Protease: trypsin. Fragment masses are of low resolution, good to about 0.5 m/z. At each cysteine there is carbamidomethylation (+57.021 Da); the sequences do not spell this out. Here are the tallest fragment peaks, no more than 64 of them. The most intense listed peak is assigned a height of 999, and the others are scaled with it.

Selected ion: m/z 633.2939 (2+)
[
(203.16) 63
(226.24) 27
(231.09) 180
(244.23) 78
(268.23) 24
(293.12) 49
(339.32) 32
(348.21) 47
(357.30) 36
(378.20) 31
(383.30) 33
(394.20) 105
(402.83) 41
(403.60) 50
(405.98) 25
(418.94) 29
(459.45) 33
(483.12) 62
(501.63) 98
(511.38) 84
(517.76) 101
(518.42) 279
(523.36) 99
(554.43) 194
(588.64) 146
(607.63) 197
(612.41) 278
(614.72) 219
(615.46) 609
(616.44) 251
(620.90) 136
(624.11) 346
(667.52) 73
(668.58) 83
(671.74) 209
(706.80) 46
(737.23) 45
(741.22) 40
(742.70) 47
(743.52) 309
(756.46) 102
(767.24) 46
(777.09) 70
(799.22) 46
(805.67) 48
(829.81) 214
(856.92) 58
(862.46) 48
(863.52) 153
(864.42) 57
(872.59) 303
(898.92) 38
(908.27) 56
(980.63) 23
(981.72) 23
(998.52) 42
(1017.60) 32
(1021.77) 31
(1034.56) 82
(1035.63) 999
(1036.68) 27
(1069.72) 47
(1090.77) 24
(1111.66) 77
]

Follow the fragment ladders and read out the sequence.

Precursor: m/z 633.2939; charge: 2+; neutral mass: 1264.573 Da.

From a start of water plus a proton (19.018), the y ions read from the C-terminal end:
y(n) 268.23: +249.21 = residues left unassigned
y(n) 383.30: +115.07 = D
y(n) 511.38: +128.08 = K/Q
y(n) 612.41: +101.03 = T
y(n) 743.52: +131.11 = M
y(n) 872.59: +129.07 = E
y(n) 1035.63: +163.04 = Y
Step from the final y ion to the whole peptide (MH+): 229.95 = a gap that may be D + D, or E + T, or M + V (this step gives no order)

b ladder as read from the N-terminus, with a proton (1.007) as the base:
b2 231.09: +230.08 = a gap that may be D + D, or E + T, or M + V (this step gives no order)
b3 394.20: +163.11 = Y
b4 523.36: +129.16 = E
b(n) 998.52: +475.16 = residues left unassigned
b(n) 1111.66: +113.14 = L/I
Taking water and the last b ion from MH+ leaves 135.91 = residues left unassigned

Reading, N- to C-terminus: (230.08 Da)YEMT(K/Q)DL(135.91 Da) (unresolved stretches are given as masses). I and L are not distinguished.

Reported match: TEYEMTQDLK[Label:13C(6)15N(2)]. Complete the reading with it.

TE accounts for the 230.08 gap (calc. 230.090).
K[Label:13C(6)15N(2)] accounts for the 135.91 gap (calc. 136.109).
Its calculated mass is 1264.574 Da, and the precursor gives 1264.573.

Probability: 0.99
What each peak is: 203.16 a2, 231.09 b2, 268.23 y2, 383.30 y3, 394.20 b3, 511.38 y4, 518.42 y8^2+, 523.36 b4, 612.41 y5, 624.11 prec-H2O^2+, 743.52 y6, 872.59 y7, 998.52 b8, 1017.60 y8-H2O, 1035.63 y8, 1036.68 y8 M+1, 1111.66 b9